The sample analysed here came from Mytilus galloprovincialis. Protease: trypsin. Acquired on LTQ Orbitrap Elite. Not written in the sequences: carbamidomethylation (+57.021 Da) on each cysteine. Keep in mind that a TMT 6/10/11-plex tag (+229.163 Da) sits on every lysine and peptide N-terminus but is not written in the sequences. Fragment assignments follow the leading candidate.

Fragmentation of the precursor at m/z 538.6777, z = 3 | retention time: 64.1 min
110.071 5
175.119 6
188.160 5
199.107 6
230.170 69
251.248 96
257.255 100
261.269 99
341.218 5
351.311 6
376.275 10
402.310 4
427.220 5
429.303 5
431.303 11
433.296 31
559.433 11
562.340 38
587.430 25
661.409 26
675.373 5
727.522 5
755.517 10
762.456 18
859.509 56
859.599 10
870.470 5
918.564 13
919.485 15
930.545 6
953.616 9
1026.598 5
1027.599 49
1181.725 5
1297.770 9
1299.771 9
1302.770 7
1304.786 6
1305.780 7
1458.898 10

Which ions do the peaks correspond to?
376.275	y1+
433.296	y2+
562.340	y3+
661.409	y4+
762.456	y5+
859.509	y6+
930.545	y7+
1027.599	y8+
587.430	b1+
755.517	b3+
953.616	b5+
1181.725	b7+
559.433	a1+
727.522	a3+
427.220	int(PTVE)
230.170	intact tag

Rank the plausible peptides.
KPAPTVEGK
Confidence: firm, 99%
Alternatives: none

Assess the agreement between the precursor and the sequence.
Since the calculated m/z is 538.6780, the error works out to -0.5 ppm.

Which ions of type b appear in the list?
b1, b3, b5 and b7.

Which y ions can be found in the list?
y1, y2, y3, y4, y5, y6, y7 and y8.